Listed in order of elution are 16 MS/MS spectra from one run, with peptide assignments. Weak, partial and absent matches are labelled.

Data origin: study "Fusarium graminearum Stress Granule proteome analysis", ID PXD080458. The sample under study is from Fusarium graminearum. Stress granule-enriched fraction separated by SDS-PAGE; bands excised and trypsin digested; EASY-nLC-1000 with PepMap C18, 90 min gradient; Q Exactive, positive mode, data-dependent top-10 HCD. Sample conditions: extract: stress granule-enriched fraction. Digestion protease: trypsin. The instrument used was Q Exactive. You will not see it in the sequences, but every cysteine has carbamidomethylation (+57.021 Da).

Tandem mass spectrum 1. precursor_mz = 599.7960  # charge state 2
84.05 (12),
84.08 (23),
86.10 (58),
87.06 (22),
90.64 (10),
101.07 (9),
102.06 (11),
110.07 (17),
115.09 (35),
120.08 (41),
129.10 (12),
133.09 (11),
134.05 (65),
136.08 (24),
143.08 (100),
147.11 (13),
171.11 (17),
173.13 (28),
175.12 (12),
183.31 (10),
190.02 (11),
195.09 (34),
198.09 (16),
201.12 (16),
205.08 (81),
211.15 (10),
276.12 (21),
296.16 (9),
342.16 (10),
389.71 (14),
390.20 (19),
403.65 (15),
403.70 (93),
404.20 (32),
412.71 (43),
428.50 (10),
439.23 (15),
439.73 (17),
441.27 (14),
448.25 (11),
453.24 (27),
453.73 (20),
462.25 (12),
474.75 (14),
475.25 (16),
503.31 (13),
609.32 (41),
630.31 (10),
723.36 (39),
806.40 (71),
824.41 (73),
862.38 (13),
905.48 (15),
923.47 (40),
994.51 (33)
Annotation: AA internal (143.08); b8-H2O++ (403.70); y2 (205.08); b8 (824.41); b8-H2O (806.40); y1 (134.05); imm L/I (86.10); b8++ (412.71); b6 (609.32); imm F (120.08); b9 (923.47); b7 (723.36); AA-CO internal (115.09); b2 (195.09); b10 (994.51); b8-NH3++ (404.20); TV-CO internal (173.13); b9-H2O++ (453.24); imm N (87.06); y3 (276.12); b9-NH3++ (453.73); imm H (110.07); VA internal (171.11); TV internal (201.12); b3 (342.16); PL internal (211.15); b6-H2O++ (296.16)
Putative peptide: GHFGPLNTVAAD
Estimated probability: 0.99

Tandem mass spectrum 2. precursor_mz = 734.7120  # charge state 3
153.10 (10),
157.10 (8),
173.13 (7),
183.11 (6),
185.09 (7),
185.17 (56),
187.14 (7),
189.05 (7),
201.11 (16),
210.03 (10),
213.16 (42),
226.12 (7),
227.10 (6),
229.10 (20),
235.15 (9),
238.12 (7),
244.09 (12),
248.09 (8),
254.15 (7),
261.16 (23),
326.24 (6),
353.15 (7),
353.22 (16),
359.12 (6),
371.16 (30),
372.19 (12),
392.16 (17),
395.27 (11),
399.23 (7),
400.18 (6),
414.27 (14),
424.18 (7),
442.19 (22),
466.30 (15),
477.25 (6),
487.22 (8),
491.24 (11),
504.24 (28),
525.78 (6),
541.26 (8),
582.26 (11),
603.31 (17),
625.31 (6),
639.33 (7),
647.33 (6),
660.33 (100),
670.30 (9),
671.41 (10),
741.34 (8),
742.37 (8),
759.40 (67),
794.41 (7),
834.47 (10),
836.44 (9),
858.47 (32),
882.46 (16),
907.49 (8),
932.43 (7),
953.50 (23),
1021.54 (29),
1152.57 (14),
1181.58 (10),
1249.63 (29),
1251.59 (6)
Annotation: y6 (660.33); y7 (759.40); a2 (185.17); b2 (213.16); y8 (858.47); SAPS(+27.99) internal (371.16); y9 (1021.54); y11 (1249.63); y4 (504.24); b10 (953.50); y2 (261.16); PM internal (229.10); y5 (603.31); PMY internal (392.16); PM-CO internal (201.11); b9 (882.46); b5-H2O (466.30); y10 (1152.57); NE internal (244.09); y3-H2O (372.19); PMYV internal (491.24); b4-H2O (395.27); b12 (1181.58); y7-NH3 (742.37); y4-NH3 (487.22); VG internal (157.10); y11++ (625.31); PMYVVG internal (647.33); GVNE internal (400.18); b3 (326.24)
Putative peptide: VIISAPS(+27.99)ADAPMYVVGVNENK
Estimated probability: 0.85

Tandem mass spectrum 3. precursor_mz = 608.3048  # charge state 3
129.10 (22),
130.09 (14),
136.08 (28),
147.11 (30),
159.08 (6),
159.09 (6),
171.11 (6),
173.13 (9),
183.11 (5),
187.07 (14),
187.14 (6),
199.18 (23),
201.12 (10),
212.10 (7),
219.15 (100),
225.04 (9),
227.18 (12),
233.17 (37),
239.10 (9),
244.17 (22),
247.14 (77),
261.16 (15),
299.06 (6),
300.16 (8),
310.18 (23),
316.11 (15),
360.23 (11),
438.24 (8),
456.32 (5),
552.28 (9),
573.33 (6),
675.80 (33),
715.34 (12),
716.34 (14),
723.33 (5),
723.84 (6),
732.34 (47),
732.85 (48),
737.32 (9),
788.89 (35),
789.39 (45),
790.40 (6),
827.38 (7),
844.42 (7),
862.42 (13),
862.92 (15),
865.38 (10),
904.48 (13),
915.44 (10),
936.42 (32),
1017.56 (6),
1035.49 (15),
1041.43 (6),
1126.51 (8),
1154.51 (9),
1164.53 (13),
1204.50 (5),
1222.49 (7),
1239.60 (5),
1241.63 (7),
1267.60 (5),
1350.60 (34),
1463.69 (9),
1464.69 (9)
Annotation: -
Putative peptide: not identified

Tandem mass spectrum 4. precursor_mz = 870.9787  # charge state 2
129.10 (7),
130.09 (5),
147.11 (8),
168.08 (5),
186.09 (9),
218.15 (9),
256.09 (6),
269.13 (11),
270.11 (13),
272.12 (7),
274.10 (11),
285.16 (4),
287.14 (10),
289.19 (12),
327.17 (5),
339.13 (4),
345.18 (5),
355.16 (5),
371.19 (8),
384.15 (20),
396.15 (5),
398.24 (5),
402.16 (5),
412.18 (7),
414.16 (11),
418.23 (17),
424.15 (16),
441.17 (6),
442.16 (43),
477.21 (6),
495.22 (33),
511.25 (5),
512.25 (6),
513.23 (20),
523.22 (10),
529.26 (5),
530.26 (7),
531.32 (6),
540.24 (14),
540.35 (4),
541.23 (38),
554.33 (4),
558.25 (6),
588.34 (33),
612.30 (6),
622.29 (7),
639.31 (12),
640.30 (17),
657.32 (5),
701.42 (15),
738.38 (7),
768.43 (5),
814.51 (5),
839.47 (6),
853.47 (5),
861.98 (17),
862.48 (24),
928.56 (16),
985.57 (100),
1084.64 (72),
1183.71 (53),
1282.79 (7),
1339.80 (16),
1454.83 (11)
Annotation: y11 (985.57); y12 (1084.64); y13 (1183.71); b5-NH3 (442.16); b6-NH3 (541.23); y6 (588.34); parent-H2O++ M+1 (862.48); b4-H2O (384.15); y4 (418.23); b7-NH3 (640.30); parent-H2O++ (861.98); y15 (1339.80); y10 (928.56); y7 (701.42); b6-H2O (540.24); b3-NH3 (270.11); y3 (289.19); b7-H2O (639.31); GTN(+0.98) internal (274.10); b3-H2O (269.13); y16 (1454.83); b3 (287.14); y2 (218.15); b2 (186.09); N(+0.98)GVV internal (371.19); y1 (147.11); N(+0.98)GV internal (272.12); y1-H2O (129.10); a6 (530.26); b8-H2O (738.38); y14 (1282.79); GTN(+0.98)-H2O internal (256.09); y5 (531.32); b5-H2O (441.17); b6 (558.25); y8 (814.51); b7 (657.32); b4 (402.16); y1-NH3 (130.09); b2-H2O (168.08); GGGL internal (285.16)
Putative peptide: QGTN(+0.98)GVVVGGGLLGLEAAK
Estimated probability: 0.99

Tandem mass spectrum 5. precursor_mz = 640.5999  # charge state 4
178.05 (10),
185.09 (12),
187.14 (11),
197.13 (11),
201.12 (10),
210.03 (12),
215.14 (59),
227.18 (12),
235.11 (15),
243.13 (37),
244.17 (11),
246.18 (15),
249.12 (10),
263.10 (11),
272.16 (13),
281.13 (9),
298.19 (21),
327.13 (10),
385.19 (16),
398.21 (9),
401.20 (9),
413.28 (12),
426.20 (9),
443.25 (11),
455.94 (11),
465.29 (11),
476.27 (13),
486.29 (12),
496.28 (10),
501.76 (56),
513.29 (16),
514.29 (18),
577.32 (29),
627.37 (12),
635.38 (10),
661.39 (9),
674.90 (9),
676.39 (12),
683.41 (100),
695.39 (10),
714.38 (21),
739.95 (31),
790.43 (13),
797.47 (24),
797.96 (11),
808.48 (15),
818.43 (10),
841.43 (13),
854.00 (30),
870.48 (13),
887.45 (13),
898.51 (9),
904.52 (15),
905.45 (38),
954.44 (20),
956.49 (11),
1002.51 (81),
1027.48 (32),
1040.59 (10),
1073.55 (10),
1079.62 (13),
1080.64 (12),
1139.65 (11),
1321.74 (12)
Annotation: y9 (1002.51); a2 (215.14); y9++ (501.76); y8 (905.45); b2 (243.13); y5 (577.32); b5 (514.29); PGMV internal (385.19); y2 (246.18); TGI internal (272.16); y4 (476.27); y8-H2O (887.45); y7 (790.43); II internal (227.18); y6 (676.39); b13-H2O (1321.74); a5 (486.29); b6 (627.37); b11 (1139.65); VT internal (201.12); PS(+27.99)N internal (327.13); TF internal (249.12); y10 (1073.55); b10 (1040.59); b5-H2O (496.28); b13-H2O++ (661.39); PS(+27.99)NV internal (426.20); b4 (401.20)
Putative peptide: IETGIIKPGMVVTFAPS(+27.99)NVTTEVK
Estimated probability: 0.90

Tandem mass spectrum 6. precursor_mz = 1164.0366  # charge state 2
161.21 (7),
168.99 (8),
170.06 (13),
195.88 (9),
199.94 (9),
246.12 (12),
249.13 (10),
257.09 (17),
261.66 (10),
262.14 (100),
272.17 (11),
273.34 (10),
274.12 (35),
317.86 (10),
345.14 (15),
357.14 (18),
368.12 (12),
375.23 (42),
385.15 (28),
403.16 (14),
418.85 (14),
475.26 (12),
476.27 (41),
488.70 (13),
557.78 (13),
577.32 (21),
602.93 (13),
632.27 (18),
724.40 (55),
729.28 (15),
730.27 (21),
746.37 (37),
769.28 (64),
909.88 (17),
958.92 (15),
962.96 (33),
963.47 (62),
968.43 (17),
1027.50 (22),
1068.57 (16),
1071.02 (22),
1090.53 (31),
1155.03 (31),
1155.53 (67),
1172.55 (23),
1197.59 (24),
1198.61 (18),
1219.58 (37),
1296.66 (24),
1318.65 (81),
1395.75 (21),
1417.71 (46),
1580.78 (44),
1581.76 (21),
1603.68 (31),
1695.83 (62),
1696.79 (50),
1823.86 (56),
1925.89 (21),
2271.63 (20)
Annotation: y2 (262.14); y12 (1318.65); parent-NH3++ (1155.53); y15 (1695.83); y17 (1823.86); y6 (724.40); y13 (1417.71); y14 (1580.78); y3 (375.23); y4 (476.27); y11 (1219.58); b2 (274.12); y18++ (962.96); parent-H2O++ (1155.03); b15 (1603.68); b3-H2O (385.15); y20++ (1071.02); y19++ (1027.50); y5 (577.32); b6 (632.27); y10 (1068.57); b7-H2O (729.28); TGAD internal (345.14); b3 (403.16); a2 (246.12); FT internal (249.13)
Putative peptide: WSETGADYVVESTGVFTTIDK + a sodium ion in place of a proton (+21.982 Da) (site open)
Estimated probability: 0.90

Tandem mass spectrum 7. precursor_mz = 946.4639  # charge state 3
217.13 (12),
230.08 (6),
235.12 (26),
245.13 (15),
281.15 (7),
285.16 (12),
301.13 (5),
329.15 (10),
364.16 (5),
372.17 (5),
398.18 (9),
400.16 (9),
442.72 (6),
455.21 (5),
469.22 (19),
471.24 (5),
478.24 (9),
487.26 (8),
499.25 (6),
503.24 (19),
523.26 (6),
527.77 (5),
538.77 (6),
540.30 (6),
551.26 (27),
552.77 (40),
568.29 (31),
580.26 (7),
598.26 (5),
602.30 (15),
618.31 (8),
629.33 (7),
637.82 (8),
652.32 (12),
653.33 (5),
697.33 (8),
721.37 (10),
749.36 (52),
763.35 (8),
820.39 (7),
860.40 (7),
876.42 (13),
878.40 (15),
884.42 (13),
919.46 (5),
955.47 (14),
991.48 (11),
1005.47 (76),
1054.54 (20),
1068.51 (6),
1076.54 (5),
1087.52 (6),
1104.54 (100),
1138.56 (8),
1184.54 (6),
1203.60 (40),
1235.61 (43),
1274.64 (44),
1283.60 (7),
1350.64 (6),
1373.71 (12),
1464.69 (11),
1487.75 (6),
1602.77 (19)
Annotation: b10 (1104.54); b9 (1005.47); y6 (749.36); b12 (1274.64); y10 (1235.61); b11 (1203.60); b10++ (552.77); PHYAV internal (568.29); b5 (551.26); HP internal (235.12); b15 (1602.77); PHYA internal (469.22); b9++ (503.24); y7 (878.40); b11++ (602.30); PF internal (245.13); b8 (876.42); PF-CO internal (217.13); b13 (1373.71); b3 (285.16); y5 (652.32); y8 (991.48); y12 (1464.69); VND internal (329.15); PHY internal (398.18); PFIE internal (487.26); b12++ (637.82); y9 (1138.56); y10++ (618.31); b7 (763.35); y2 (281.15); y7-H2O (860.40); a5 (523.26); b10-NH3 (1087.52); b14 (1487.75); y11 (1350.64); ND internal (230.08); HYAV internal (471.24); a10 (1076.54); HY internal (301.13); EHP internal (364.16); HYA internal (372.17); PDIE internal (455.21)
Putative peptide: NAVEHPDIEVVAVNDPFIEPHYAVY
Estimated probability: 0.99

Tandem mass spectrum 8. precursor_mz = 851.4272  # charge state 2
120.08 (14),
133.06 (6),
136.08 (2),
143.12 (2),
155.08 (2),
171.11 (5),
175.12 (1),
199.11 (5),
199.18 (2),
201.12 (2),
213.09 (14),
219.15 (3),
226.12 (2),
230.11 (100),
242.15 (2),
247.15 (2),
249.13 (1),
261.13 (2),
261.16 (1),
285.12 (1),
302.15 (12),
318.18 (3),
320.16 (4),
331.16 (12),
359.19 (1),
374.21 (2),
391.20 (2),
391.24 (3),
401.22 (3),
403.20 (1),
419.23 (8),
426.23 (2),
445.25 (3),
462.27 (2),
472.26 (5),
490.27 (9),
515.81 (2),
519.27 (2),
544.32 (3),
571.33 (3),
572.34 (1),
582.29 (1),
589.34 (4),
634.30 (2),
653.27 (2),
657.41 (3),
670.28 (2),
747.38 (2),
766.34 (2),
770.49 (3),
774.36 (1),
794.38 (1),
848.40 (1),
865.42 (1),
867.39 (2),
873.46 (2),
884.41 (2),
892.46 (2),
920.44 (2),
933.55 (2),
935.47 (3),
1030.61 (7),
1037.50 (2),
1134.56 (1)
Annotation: y2 (230.11); imm F (120.08); y2-NH3 (213.09); y3 (331.16); b3-H2O (302.15); b5 (490.27); b4 (419.23); y1 (133.06); VA internal (171.11); b5-H2O (472.26); TP internal (199.11); b6 (589.34); b3 (320.16); b6-H2O (571.33); FVA internal (318.18); b4-H2O (401.22); FV-CO internal (219.15); a4 (391.24); a5 (462.27); imm Y (136.08); b9-H2O (873.46); VA-CO internal (143.12); FV internal (247.15); b2-H2O (155.08); y4-H2O (426.23); b10-NH3 (1037.50); TF internal (249.13); y7-NH3 (794.38); FL internal (261.16)
Putative peptide: ATFVAVSNTYGFLTPN
Estimated probability: 0.90

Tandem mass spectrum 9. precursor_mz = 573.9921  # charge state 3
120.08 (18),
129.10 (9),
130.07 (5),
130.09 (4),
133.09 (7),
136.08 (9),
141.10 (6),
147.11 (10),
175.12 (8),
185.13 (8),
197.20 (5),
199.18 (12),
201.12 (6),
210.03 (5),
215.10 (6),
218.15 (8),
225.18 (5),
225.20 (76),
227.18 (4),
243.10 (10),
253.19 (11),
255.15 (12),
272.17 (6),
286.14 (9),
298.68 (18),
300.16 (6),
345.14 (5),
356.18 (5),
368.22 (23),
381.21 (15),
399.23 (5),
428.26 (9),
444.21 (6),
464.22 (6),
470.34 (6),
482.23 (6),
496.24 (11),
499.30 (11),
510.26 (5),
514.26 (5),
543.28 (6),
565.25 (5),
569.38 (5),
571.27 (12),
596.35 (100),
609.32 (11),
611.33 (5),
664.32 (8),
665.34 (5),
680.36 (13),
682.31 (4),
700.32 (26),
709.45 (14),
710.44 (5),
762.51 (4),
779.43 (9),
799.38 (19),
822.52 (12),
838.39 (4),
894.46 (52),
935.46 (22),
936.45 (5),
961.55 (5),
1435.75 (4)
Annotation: y6 (596.35); b7 (700.32); b8 (799.38); y6++ (298.68); b6 (571.27); y8 (822.52); y2-NH3 (255.15); y5 (499.30); b2 (243.10); y4 (428.26); y1 (175.12); b5-H2O (482.23); AEV internal (300.16); a2 (215.10); y2 (272.17); a6 (543.28); AEVV internal (399.23); b3 (356.18); SGAE internal (345.14); b7-H2O (682.31)
Putative peptide: (+42.01)-EALSGAEVVLIPAGVPR
Estimated probability: 0.85

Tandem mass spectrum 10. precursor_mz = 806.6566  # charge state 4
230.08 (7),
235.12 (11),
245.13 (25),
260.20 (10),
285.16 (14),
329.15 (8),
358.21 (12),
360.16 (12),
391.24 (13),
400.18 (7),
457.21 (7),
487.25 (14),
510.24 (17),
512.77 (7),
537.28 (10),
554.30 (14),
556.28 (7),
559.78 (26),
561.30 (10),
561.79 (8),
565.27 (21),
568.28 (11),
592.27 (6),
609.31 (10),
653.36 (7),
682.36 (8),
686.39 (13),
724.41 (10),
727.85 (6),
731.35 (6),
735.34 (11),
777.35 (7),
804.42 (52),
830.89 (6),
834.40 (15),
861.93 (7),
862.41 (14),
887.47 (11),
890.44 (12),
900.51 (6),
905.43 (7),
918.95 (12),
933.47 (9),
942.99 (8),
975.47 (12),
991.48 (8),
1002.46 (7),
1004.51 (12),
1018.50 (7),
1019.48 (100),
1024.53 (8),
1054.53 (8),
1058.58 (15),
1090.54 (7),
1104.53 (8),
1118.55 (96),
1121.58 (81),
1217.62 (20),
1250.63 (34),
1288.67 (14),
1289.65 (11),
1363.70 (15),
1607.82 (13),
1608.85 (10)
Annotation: b9 (1019.48); b10 (1118.55); y9 (1121.58); y13++ (804.42); y10 (1250.63); b10++ (559.78); PF internal (245.13); b5 (565.27); b11 (1217.62); b9++ (510.24); y11 (1363.70); y4 (554.30); b12 (1288.67); b3 (285.16); PFIE internal (487.25); y3 (391.24); y13 (1607.82); b8 (890.44); PFI internal (358.21); y15++ (918.95); DPF internal (360.16); PHYAV internal (568.28); HP internal (235.12); y7 (887.47); y6 (724.41); b11++ (609.31); y2 (260.20); y9++ (561.30); y4-NH3 (537.28); y8 (1024.53); VND internal (329.15); y11++ (682.36); AVND internal (400.18); b9-NH3 (1002.46); ND internal (230.08); y5 (653.36); b7 (777.35); y14++ (861.93); y8++ (512.77); PHYAVY internal (731.35)
Putative peptide: NAVE(+14.02)HPDIEVVAVNDPFIEPHYAVYMLK
Estimated probability: 0.85

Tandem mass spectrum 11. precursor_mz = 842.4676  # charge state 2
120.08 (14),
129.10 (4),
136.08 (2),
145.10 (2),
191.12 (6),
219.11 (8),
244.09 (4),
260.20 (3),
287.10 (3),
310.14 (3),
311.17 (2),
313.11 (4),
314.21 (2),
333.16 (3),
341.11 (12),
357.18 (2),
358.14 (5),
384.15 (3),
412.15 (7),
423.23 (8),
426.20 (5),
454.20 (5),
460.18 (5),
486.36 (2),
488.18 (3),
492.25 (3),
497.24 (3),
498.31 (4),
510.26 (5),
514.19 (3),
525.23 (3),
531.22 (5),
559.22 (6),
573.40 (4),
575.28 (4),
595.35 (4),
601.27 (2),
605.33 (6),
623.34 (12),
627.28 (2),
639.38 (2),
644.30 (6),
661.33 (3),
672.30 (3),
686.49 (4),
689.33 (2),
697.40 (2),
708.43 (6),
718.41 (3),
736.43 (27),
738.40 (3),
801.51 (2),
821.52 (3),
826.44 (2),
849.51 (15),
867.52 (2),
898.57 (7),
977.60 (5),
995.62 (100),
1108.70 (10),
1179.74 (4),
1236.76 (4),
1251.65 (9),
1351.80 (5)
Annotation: y9 (995.62); imm F (120.08); PPDLSL internal (623.34); y10 (1108.70); b2 (219.11); LPPD internal (423.23); y8 (898.57); a2 (191.12); b6-NH3 (559.22); ANN(+0.98)G internal (358.14); PPDLS internal (510.26); y9-H2O (977.60); y13 (1351.80); y6 (686.49); y1-H2O (129.10); y12 (1236.76); y9++ (498.31); N(+0.98)GA internal (244.09); y5 (573.40); y11 (1179.74); y2 (260.20); PPD internal (310.14); b7-NH3 (672.30); b3 (333.16); b5-NH3 (488.18); NN(+0.98)G internal (287.10); a7 (661.33); N(+0.98)GAL internal (357.18); b7 (689.33); y4 (486.36); y7 (801.51); LSL internal (314.21)
Putative peptide: FANN(+0.98)GALPPDLSLIIK
Estimated probability: 0.98

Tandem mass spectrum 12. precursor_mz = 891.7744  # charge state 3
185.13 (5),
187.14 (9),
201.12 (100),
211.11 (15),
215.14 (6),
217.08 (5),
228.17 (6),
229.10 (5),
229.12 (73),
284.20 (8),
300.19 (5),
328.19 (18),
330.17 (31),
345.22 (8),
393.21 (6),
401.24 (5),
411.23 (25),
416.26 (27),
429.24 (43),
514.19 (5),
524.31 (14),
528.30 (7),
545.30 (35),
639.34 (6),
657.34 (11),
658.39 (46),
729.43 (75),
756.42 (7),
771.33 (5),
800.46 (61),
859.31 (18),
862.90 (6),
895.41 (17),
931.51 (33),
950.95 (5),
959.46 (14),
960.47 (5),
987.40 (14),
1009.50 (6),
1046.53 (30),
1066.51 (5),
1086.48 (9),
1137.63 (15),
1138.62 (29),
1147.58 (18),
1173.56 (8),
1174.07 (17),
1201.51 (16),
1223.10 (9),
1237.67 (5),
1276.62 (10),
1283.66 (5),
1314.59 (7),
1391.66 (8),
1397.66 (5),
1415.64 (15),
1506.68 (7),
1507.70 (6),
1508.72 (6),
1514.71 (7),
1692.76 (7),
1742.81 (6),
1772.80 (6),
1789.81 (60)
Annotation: a2 (201.12); y7 (729.43); b2 (229.12); y8 (800.46); y16 (1789.81); y6 (658.39); b4 (429.24); y5 (545.30); y9 (931.51); TLD internal (330.17); y10 (1046.53); y4 (416.26); b4-H2O (411.23); y11 (1147.58); b3 (328.19); y21++ M+1 (1174.07); y16++ (895.41); b2-H2O (211.11); b5-H2O (524.31); y17++ (959.46); b6 (657.34); y12 (1276.62); y22++ (1223.10); TL-CO internal (187.14); y3 (345.22); y21++ (1173.56); y13 (1391.66); y14 (1506.68); y15 (1692.76); b7 (756.42); TL internal (215.14); b13-H2O (1508.72); b15-H2O++ (862.90); y16-NH3 (1772.80); b6-H2O (639.34); VK internal (228.17); b15 (1742.81); a4 (401.24); y19++ (1066.51); PWDD internal (514.19); AL internal (185.13); a3 (300.19); TD internal (217.08); y17-NH3++ (950.95)
Putative peptide: (+42.01)-SVVTLDVKPWDDETDMAALEAAVR
Estimated probability: 0.90

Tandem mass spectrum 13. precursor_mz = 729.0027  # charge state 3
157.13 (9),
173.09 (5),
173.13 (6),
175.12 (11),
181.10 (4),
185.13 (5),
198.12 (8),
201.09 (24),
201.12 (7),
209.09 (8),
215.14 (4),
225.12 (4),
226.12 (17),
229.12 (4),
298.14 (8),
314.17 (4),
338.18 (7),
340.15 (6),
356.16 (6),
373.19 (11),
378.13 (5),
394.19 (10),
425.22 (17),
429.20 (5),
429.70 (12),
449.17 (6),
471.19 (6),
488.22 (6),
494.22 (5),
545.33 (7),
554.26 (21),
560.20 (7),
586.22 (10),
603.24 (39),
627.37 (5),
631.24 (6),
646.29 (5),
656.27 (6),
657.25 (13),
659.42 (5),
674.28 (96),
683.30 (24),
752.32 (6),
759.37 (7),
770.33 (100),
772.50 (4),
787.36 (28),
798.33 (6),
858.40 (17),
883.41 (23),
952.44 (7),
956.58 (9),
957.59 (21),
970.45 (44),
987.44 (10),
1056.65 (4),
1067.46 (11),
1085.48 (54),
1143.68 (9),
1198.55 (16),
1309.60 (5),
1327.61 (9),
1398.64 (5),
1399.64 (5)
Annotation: y6 (770.33); b6 (674.28); y9 (1085.48); y8 (970.45); b5 (603.24); b7 (787.36); AE internal (201.09); y5 (683.30); y7 (883.41); y4 (554.26); b2 (226.12); b8 (858.40); y3 (425.22); y10 (1198.55); b6-NH3 (657.25); y1 (175.12); b3 (373.19); y9-H2O (1067.46); b5-NH3 (586.22); b9 (987.44); y11 (1327.61); AI-CO internal (157.13); b2-NH3 (209.09); a2 (198.12); a7 (759.37); y8-H2O (952.44); y2 (338.18); SL internal (201.12); y6-H2O (752.32); SL-CO internal (173.13); b4-NH3 (471.19); b6-H2O (656.27); b3-NH3 (356.16); AFDD internal (449.17); b4 (488.22); AE-CO internal (173.09); AELD internal (429.20); y12 M+1 (1399.64); y11-H2O (1309.60); y12 (1398.64); AI internal (185.13); a6 (646.29); FDD internal (378.13); IAE internal (314.17); LD internal (229.12)
Putative peptide: (+26.02)-QAFDDAIAELDSLSEESYR
Estimated probability: 0.80

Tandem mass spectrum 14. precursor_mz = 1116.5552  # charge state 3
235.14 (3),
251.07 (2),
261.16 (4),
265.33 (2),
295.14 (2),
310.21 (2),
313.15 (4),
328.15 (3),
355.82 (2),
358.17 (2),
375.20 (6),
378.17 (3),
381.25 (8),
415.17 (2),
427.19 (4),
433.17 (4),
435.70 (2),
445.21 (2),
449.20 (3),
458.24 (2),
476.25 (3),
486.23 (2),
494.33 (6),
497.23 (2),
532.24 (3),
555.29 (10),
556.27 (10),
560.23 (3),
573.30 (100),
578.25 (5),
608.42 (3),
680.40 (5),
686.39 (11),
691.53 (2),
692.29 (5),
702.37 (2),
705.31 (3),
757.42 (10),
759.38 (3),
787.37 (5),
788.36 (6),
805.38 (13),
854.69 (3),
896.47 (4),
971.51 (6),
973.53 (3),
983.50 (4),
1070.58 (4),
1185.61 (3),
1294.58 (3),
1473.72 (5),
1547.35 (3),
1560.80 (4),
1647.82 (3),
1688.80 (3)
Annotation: y5 (573.30); b7 (805.38); y6 (686.39); y5-NH3 (556.27); y7 (757.42); y5-H2O (555.29); PVIA internal (381.25); b7-NH3 (788.36); PVIAL internal (494.33); y9 (971.51); y3 (375.20); b6 (692.29); b5 (578.25); b7-H2O (787.37); y14 (1560.80); b9-H2O (983.50); y10 (1070.58); PTNN internal (427.19); PTN internal (313.15); y2 (261.16); PTEYVD internal (705.31); S(+27.99)YV internal (378.17); b5-H2O (560.23); AS(+27.99)YV internal (449.20); y4 (476.25); y15 (1647.82); b11 (1185.61); PTE internal (328.15); y4-H2O (458.24); IPV internal (310.21); PTN-H2O internal (295.14); y3-NH3 (358.17)
Putative peptide: EAS(+27.99)YVNIPVIALADTDSPTEYVDVAIPTNNK
Estimated probability: 0.35

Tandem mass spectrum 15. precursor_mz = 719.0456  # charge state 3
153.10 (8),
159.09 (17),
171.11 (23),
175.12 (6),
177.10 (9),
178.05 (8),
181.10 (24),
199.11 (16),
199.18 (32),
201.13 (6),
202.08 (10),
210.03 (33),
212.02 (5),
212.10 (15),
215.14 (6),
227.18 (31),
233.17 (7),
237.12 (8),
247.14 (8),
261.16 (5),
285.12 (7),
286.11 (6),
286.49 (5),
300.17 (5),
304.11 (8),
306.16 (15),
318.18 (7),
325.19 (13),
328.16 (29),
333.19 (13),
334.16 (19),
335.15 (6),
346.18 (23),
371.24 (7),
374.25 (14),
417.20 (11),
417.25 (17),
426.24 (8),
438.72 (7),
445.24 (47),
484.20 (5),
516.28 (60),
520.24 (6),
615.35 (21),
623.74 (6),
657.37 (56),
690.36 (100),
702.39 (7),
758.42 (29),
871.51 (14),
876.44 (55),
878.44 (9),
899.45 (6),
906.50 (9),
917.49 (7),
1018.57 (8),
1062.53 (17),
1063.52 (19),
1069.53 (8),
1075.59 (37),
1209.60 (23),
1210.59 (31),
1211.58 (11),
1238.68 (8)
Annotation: b5 (516.28); y5 (657.37); b4 (445.24); y9 (1075.59); y6 (758.42); b3-H2O (328.16); b2-H2O (181.10); b3 (346.18); a2 (171.11); b6 (615.35); b10-NH3 (1063.52); imm W (159.09); a4 (417.25); b10-H2O (1062.53); b2 (199.11); PN internal (212.10); y7 (871.51); y2 (333.19); PNL internal (325.19); SN internal (202.08); y10 (1238.68); FV internal (247.14); LTPN internal (426.24); y8 (1018.57); a3 (318.18); b7 (702.39); b9 (917.49); FL-CO internal (233.17); b9-H2O (899.45); LT internal (215.14); LW internal (300.17); FL internal (261.16)
Putative peptide: (+26.02)-ATFVAVSNTYGFLTPNLWK
Estimated probability: 0.90

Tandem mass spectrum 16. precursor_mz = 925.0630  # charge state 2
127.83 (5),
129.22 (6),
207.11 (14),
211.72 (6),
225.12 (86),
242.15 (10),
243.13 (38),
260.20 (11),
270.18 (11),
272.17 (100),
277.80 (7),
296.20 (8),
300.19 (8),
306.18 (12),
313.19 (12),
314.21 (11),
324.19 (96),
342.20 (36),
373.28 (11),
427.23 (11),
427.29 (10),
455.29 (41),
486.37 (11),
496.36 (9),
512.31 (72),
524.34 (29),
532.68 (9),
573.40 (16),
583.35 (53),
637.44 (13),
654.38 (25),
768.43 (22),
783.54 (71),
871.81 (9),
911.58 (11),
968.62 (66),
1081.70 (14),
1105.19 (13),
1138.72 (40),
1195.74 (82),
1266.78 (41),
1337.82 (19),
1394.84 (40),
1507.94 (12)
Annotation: b3-H2O (324.19); b2-H2O (225.12); y12 (1195.74); b5 (512.31); y7 (783.54); y9 (968.62); b6 (583.35); y13 (1266.78); b4 (455.29); y15 (1394.84); y11 (1138.72); b2 (243.13); b3 (342.20); PLSLL internal (524.34); b7 (654.38); b9 (768.43); y14 (1337.82); y5 (573.40); y10 (1081.70); y16 (1507.94); LGAA internal (313.19); y4 (486.37); VLG internal (270.18); a3 (314.21); y3 (373.28); y2 (260.20); a4 (427.29); LGA internal (242.15)
Putative peptide: (+42.01)-VTVLGAAGGIGQPLSLLLK
Estimated probability: 0.90